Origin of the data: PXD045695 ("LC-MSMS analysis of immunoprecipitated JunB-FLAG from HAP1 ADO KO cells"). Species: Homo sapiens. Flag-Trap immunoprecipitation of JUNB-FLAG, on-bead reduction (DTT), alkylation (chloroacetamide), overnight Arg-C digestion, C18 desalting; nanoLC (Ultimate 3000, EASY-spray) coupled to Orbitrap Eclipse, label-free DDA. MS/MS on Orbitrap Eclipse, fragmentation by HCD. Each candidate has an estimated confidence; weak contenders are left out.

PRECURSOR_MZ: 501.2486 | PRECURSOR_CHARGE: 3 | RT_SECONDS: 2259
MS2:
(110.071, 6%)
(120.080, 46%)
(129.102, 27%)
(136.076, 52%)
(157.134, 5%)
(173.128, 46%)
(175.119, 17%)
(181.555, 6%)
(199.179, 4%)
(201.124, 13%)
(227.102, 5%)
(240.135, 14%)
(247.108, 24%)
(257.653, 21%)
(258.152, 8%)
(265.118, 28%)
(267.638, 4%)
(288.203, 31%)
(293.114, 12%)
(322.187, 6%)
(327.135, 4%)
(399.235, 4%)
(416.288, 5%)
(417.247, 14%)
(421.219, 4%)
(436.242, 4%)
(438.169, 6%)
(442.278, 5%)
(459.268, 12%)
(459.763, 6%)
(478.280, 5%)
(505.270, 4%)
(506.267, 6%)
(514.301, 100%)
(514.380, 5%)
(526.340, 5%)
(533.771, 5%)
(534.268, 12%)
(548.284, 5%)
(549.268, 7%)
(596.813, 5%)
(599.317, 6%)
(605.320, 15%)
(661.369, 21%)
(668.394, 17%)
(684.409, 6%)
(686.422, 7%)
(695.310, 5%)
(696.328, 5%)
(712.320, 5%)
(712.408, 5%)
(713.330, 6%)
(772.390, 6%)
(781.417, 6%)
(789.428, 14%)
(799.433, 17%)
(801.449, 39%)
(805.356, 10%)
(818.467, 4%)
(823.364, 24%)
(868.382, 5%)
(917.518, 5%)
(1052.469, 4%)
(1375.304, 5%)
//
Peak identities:
  175.12 y(1)
  288.20 y(2)
  417.25 y(3)
  514.30 y(4)
  257.65 y(4) 2+
  661.37 y(5)
  789.43 y(6)
  917.52 y(7)
  459.27 y(7) 2+
  605.32 y(9) 2+
  293.11 b(2)
  399.24 y(3)-H2O
  322.19 y(5)-H2O 2+
  596.81 y(9)-NH3 2+
  438.17 b(3)-H2O
  695.31 b(5)-H2O
  823.36 b(6)-H2O
  265.12 a(2)
  227.10 internal PE
  327.14 internal YY
  549.27 internal YEKQ
  120.08 F immonium
  136.08 Y immonium
Shortlist:
1) EYYEKQFPEIR - firm
Mods: none | Molecular formula: C70H100N16O21 | Matched intensity: 54% | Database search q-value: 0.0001 | Observed mass: 1500.724 Da | Stretches of unproven order: E1-Y2, Y3-E4